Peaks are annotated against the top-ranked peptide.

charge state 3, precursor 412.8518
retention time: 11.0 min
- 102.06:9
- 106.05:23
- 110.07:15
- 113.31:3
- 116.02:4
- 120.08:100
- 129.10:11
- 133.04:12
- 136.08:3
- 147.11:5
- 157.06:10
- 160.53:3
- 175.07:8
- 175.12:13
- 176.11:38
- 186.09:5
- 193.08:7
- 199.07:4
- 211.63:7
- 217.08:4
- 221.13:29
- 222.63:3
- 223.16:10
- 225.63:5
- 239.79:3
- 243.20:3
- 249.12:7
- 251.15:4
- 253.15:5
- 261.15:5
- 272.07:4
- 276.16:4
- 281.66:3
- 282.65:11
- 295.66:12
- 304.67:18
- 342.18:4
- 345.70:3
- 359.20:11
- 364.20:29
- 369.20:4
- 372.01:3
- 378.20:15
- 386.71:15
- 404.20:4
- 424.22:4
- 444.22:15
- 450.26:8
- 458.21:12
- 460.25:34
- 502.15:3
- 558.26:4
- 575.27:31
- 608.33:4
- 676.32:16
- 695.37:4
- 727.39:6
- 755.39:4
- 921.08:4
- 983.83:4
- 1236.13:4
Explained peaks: {"106.05": "y1", "193.08": "y2", "450.26": "b4", "225.63": "b4^2", "276.16": "b5^2", "608.33": "b6", "304.67": "b6^2", "755.39": "b7", "378.20": "b7^2", "458.21": "b8^2", "175.07": "y2-H2O", "120.08": "b2-NH3^2", "295.66": "b6-H2O^2", "369.20": "b7-H2O^2", "727.39": "a7", "102.06": "imm. E", "110.07": "imm. H", "133.04": "imm. C(cam)"}
Candidates, best first:
- RVGHTGFC(cam)ESS - 99%
Calculated mass: 1235.5353 Da
Explained intensity: 41%
Species: Salmo salar
Neutral mass: 1235.534 Da

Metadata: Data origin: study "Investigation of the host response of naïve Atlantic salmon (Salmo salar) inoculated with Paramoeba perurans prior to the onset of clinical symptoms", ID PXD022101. organism=Salmo salar. Naive Atlantic salmon were challenged with the amoeba Paramoeba perurans, the cause of amoebic gill disease, and gill and serum were sampled from unchallenged controls and at 2, 3, 4, 7, 9, 11 and 14 days post-inoculation (four fish per timepoint). Label-free proteomics compared each timepoint with naive controls to characterise the early host immune response. This deposit holds serum runs only. Sample conditions: material: blood serum. Protein digestion was performed with trypsin. Fragmentation: HCD; instrument: Q Exactive.